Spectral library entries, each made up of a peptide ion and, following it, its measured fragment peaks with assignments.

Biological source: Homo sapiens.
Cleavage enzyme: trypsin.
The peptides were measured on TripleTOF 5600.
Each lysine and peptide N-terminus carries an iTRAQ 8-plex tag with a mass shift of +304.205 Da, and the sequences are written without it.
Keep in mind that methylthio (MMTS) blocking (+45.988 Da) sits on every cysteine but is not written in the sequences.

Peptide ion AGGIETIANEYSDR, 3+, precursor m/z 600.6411
(102.056,21) immonium E; (136.077,21) immonium Y; (141.100,32); (143.105,32); (145.102,24)
(147.111,20); (157.102,13); (158.085,24); (159.103,11); (161.110,13)
(164.135,11); (169.093,13); (175.121,40) y1; (187.144,17); (201.184,18)
(203.095,13); (213.083,15); (215.132,13); (219.191,21); (273.118,9) y2-NH3
(305.217,11); (315.130,16) int ANE; (326.179,11); (360.144,11) y3-NH3; (376.245,34) b1
(377.186,17); (433.263,34) b2; (451.323,37); (462.297,9) a3; (467.257,37)
(477.251,24); (485.262,35); (489.290,17); (490.296,100) b3; (491.289,16)
(505.116,17); (525.240,20); (540.245,34) y4; (575.378,18) a4; (577.333,15)
(580.346,13); (590.329,12); (603.377,56) b4; (604.365,11); (647.373,17)
(651.393,13); (669.285,19) y5; (695.339,27); (697.348,11); (698.340,11)
(731.411,13); (732.415,50) b5; (748.442,36); (780.405,9); (783.332,46) y6
(798.444,10); (815.447,82) b6-H2O; (816.469,14); (833.467,43) b6; (837.343,11) y7-NH3
(854.364,67) y7; (889.467,18); (889.524,13); (937.472,24)
Assignment confidence: confident

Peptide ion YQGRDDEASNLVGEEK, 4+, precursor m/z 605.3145
(102.056,20); (141.066,14); (141.098,27); (143.102,24); (145.101,18)
(147.108,27); (149.120,10); (153.111,12); (157.101,12); (159.074,13)
(163.111,15); (169.136,12); (187.071,19); (197.128,10); (201.182,71)
(202.083,10); (203.184,34); (205.195,29); (213.089,15); (219.191,50)
(221.201,8); (223.204,13); (286.153,10); (298.168,8); (304.224,15)
(305.209,27) intact tag; (323.217,10); (342.152,8); (403.284,11); (404.281,15)
(418.290,17); (451.314,81) y1; (468.267,9) b1; (475.328,8); (515.297,12)
(520.256,21) b6²⁺; (538.352,9); (547.309,9); (562.345,15) y2-H2O; (570.792,8)
(580.356,42) y2; (620.292,24) b8²⁺; (654.813,9) b9-H2O²⁺; (663.821,17) b9²⁺; (709.381,9)
(711.842,10) b10-H2O²⁺; (712.331,13) b10-NH3²⁺; (720.336,8); (721.855,9); (763.901,8)
(766.423,55) y4; (778.366,5); (790.921,5); (826.941,7); (847.410,5)
(848.443,10); (865.497,15) y5; (996.512,5); (1136.448,8); (1136.513,7)
(1168.559,25) b7; (1327.617,10); (1440.659,100) b10; (1553.752,29) b11
Assignment confidence: confident

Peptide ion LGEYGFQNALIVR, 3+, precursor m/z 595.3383
(136.076,100) immonium Y; (141.097,13); (143.100,24); (145.108,24); (158.092,13) y1-NH3
(175.120,35) y1; (177.106,17); (186.089,11) int NA; (199.182,11); (201.181,28)
(205.187,13); (219.194,24); (221.200,13); (225.113,11); (257.164,13) y2-NH3
(266.996,12); (274.188,15) y2; (299.170,15) int NAL; (305.210,24); (365.179,11)
(376.242,17); (387.277,20) y3; (404.282,22); (418.300,83) b1; (451.310,31)
(475.316,29) b2; (495.294,11); (500.357,36) y4; (501.367,3); (559.176,61)
(564.408,20); (565.373,9); (571.401,18) y5; (572.392,11); (576.362,18) a3
(603.360,11); (604.358,93) b3; (647.374,9); (668.383,9); (685.434,64) y6
(767.424,21) b4; (794.426,9); (796.491,13); (813.510,39) y7; (814.487,9)
(823.435,7); (824.434,52) b5; (944.484,9); (944.532,7); (960.576,6) y8
(961.561,2); (971.472,4); (971.555,8); (972.498,4); (1000.606,4)
(1017.612,4); (1298.451,2); (1347.779,2); (1367.733,2); (1368.704,2)
(1528.756,2); (1999.987,4)
Assignment confidence: confident